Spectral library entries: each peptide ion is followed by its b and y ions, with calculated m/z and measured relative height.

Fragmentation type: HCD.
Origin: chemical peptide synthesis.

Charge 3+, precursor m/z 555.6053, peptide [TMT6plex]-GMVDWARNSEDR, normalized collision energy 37
175.12 58 y1
287.19 4 b1
290.15 32 y2
388.69 2 y6++
418.23 16 b2
419.19 1 y3
424.20 3 y7++
506.22 7 y4
517.24 100 y8++
523.28 5 b7++
574.76 2 y9++
580.30 2 b8++
620.26 15 y5
623.81 4 b9++
624.29 4 y10++
632.33 95 b4
688.33 19 b10++
689.81 2 y11++
745.85 32 b11++
818.41 7 b5
889.44 4 b6

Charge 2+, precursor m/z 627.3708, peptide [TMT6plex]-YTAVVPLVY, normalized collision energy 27
182.08 4 y1
281.15 10 y2
491.29 16 y4
565.32 3 b3
664.39 20 b4
763.46 100 b5
860.51 1 b6
973.59 43 b7
1072.66 3 b8

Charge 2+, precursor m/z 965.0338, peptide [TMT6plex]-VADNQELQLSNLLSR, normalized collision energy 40
175.12 53 y1
262.15 15 y2
329.24 82 b1
375.24 13 y3
400.28 36 b2
488.32 15 y4
515.30 100 b3
602.36 11 y5
629.35 29 b4
689.39 20 y6
757.40 36 b5
802.48 16 y7
886.45 78 b6
930.54 13 y8
999.53 31 b7
1043.62 27 y9
1127.59 24 b8
1172.66 11 y10
1240.67 4 b9
1300.72 7 y11
1327.71 2 b10
1414.76 37 y12
1441.75 2 b11
1529.79 7 y13
1600.83 14 y14

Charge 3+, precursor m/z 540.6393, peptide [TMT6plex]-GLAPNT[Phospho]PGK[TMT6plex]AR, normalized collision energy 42
175.12 18 y1
246.16 3 y2
287.19 12 b1
330.72 3 y4++
379.25 100 y5++
400.28 31 b2
471.31 57 b3
568.37 2 b4
660.44 2 y4
682.41 18 b5
757.49 6 y5

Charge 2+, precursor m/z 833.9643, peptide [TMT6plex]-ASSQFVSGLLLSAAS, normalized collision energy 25
177.09 12 y2
335.16 19 y4
448.24 19 y5
561.32 12 y6
603.33 19 b4
674.41 25 y7
750.40 25 b5
849.47 100 b6
936.50 25 b7
993.52 62 b8
1106.60 81 b9
1219.69 50 b10
1332.77 19 b11

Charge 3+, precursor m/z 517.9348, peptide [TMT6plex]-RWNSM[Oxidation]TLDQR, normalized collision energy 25
175.12 2 y1
303.18 65 y2
511.26 1 b6++
531.29 1 y4
567.80 2 b7++
625.31 100 b8++
632.34 1 y5
689.34 2 b9++

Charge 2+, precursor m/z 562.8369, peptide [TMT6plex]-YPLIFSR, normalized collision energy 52
175.12 60 y1
262.15 13 y2
393.23 100 b1
409.22 11 y3
490.29 31 b2
522.30 7 y4
603.37 39 b3
635.39 4 y5
716.45 4 b4
732.44 11 y6

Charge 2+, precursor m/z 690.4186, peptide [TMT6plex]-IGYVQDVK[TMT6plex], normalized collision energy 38
343.25 43 b1
376.28 81 y1
400.28 31 b2
475.34 100 y2
563.34 42 b3
590.37 20 y3
662.41 28 b4
718.43 29 y4
790.47 12 b5
817.50 21 y5
905.49 64 b6
980.56 8 y6
1004.56 9 b7
1037.58 39 y7

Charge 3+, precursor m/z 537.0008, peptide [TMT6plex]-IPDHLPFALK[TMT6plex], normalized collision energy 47
343.25 55 b1
346.70 22 b4++
376.28 34 y1
440.31 2 b2
489.36 21 y2
555.33 100 b3
560.40 28 y3
692.39 11 b4
707.47 12 y4
804.52 9 y5

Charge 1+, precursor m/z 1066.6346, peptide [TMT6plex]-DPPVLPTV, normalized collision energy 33
219.13 2 y2
316.19 13 y3
345.20 100 b1
429.27 6 y4
442.25 20 b2
539.30 8 b3
625.39 3 y6
638.37 94 b4
722.44 84 y7
751.46 93 b5
848.51 2 b6
949.56 3 b7

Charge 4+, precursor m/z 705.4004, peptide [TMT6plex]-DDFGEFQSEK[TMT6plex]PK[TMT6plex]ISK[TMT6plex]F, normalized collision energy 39
166.09 2 y1
345.20 47 b1
460.22 100 b2
512.35 17 y7+++
523.34 11 y2
540.86 3 y5++
555.36 3 y8+++
584.37 6 y9+++
589.39 43 y6++
607.29 19 b3
610.38 31 y3
627.06 5 y10+++
664.31 29 b4
676.08 7 y11+++
699.38 3 b12+++
719.10 3 y12+++
723.46 15 y4
737.08 2 b13+++
738.10 3 y13+++
768.02 10 y7++
787.13 6 y14+++
793.36 64 b5
821.41 12 b10++
825.47 2 y15+++
832.54 5 y8++
876.06 13 y9++
940.08 6 y10++
940.42 12 b6
1013.62 2 y11++
1068.48 10 b7
1106.65 2 y13++
1155.52 5 b8
1177.77 14 y6
1284.56 9 b9

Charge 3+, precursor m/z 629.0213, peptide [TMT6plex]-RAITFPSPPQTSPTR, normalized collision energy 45
175.12 37 y1
187.11 2 y3++
193.64 13 b1++
229.16 8 b2++
230.63 1 y4++
276.17 3 y2
285.70 3 b3++
336.22 16 b4++
345.18 1 y6++
373.22 19 y3
386.27 18 b1
393.71 17 y7++
409.76 18 b5++
442.24 15 y8++
457.31 10 b2
458.28 13 b6++
460.25 19 y4
501.80 12 b7++
561.30 43 y5
570.39 10 b3
671.44 21 b4
689.36 34 y6
786.41 100 y7
818.51 29 b5
883.46 37 y8
915.56 3 b6
970.50 13 y9
1002.59 9 b7
1067.55 14 y10
1214.62 1 y11

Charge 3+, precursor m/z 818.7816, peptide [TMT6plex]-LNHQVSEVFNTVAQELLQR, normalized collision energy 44
175.12 24 y1
297.68 25 b3++
303.18 7 y2
343.25 15 b1
361.71 100 b4++
411.25 26 b5++
416.26 7 y3
454.76 14 b6++
457.30 57 b2
519.28 18 b7++
529.35 15 y4
568.82 5 b8++
594.36 72 b3
642.35 2 b9++
658.39 8 y5
722.41 25 b4
786.45 9 y6
821.48 10 b5
857.48 29 y7
908.52 4 b6
956.55 13 y8
1037.56 9 b7
1057.60 7 y9
1136.63 3 b8
1171.64 10 y10
1318.71 8 y11
1417.78 2 y12
1633.85 1 y14